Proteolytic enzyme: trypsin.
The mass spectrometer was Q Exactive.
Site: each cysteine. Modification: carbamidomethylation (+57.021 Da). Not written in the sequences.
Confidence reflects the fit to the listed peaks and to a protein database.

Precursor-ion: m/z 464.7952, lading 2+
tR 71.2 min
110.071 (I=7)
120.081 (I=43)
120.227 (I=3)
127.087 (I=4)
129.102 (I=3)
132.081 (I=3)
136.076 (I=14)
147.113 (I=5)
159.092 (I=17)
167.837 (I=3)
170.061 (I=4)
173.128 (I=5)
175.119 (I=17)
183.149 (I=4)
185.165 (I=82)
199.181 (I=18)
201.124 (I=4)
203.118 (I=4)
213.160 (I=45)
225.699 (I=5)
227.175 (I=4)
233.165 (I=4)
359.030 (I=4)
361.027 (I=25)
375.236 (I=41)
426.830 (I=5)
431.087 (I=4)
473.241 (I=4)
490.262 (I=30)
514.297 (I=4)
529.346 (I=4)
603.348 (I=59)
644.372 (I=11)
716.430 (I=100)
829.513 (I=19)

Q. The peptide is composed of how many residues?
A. It has 8 residues.

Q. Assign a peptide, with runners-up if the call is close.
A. VLILDSIR
Chance of being right: 0.99
Alternative assignments: -

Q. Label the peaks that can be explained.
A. int. SI-CO = 173.128, y1 = 175.119, a2 = 185.165, int. LI-CO = 199.181, int. SI = 201.124, b2 = 213.160, int. LI = 227.175, y3 = 375.236, y4 = 490.262, y5 = 603.348, y6 = 716.430, y7 = 829.513

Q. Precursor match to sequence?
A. By calculation the m/z is 464.7949, which means an error of +0.6 ppm.

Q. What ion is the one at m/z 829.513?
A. Identity of m/z 829.513: y7 - the last 7 residues (LILDSIR), charge 1+.

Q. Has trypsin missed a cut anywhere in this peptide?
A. Zero missed sites.